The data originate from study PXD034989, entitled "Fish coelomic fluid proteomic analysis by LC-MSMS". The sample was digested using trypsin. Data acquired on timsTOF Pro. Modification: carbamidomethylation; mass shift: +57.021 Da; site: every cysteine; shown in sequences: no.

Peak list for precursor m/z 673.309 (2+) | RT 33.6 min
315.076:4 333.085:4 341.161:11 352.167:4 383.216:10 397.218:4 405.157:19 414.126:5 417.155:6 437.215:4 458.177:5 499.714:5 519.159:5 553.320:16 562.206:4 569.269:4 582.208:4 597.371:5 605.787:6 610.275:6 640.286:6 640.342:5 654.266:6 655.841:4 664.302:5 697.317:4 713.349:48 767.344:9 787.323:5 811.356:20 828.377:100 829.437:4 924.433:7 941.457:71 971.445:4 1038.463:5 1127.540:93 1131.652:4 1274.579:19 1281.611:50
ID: AM[Oxidation]WIDCGIHAR
Confidence: confident, 99%
Lower-ranked matches: nothing close
Modified residues: oxidation on M2
Formula: C57H88N18O16S2
Calculated mass: 1344.6067 Da
Neutral mass: 1344.603 Da
Order taken from the database: G7-I8, H9-R11
Explained peaks:
  333.085 int DCG
  341.161 b3-CH4SO
  383.216 y3
  405.157 b3
  553.320 y5
  569.269 b5-CH4SO
  664.302 p-H2O++
  713.349 y6
  811.356 y7-NH3
  828.377 y7
  924.433 y8-NH3
  941.457 y8
  1127.540 y9
  1274.579 y10